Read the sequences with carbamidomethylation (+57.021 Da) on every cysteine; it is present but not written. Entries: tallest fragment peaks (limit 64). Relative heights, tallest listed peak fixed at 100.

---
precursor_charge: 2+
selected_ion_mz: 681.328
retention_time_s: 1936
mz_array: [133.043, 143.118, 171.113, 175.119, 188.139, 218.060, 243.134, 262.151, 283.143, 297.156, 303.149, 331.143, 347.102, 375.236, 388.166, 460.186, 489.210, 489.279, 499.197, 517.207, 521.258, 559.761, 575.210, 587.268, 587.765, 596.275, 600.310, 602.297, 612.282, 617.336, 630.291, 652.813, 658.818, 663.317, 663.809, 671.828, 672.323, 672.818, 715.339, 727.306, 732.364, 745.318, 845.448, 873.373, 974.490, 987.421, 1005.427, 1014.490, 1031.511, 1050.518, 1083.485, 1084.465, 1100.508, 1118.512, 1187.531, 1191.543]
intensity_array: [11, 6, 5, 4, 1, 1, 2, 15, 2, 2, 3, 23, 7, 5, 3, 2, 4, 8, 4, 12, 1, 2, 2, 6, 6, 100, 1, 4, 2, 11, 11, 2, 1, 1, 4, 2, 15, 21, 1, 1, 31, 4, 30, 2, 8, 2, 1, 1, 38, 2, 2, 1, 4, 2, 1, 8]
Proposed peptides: {"GLCGELDQNLSR": 0.99}
Elemental formula: C54H92N18O21S | Matched intensity: 95% | Order not fixed by the main ion series: none
Fragment assignments: 133.04: imm. C(cam), 143.12: a2, 171.11: b2, 175.12: y1, 218.06: CG internal, 243.13: EL internal, 262.15: y2, 303.15: a3, 331.14: b3, 347.10: CGE internal, 375.24: y3, 388.17: b4, 460.19: LCGE internal, 489.21: a5, 489.28: y4, 499.20: b5-H2O, 517.21: b5, 587.27: y10-H2O++, 587.77: y10-NH3++, 596.28: y10++, 600.31: y5-NH3, 602.30: a6, 612.28: b6-H2O, 617.34: y5, 630.29: b6, 652.81: y11++, 672.32: precursor-H2O++, 672.82: precursor-NH3++, 715.34: y6-NH3, 727.31: b7-H2O, 732.36: y6, 745.32: b7, 845.45: y7, 873.37: b8, 974.49: y8, 987.42: b9, 1014.49: y9-NH3, 1031.51: y9, 1083.49: b10-NH3, 1100.51: b10, 1187.53: b11, 1191.54: y10

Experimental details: The technique used to fragment the peptides was HCD. Origin: chemical peptide synthesis.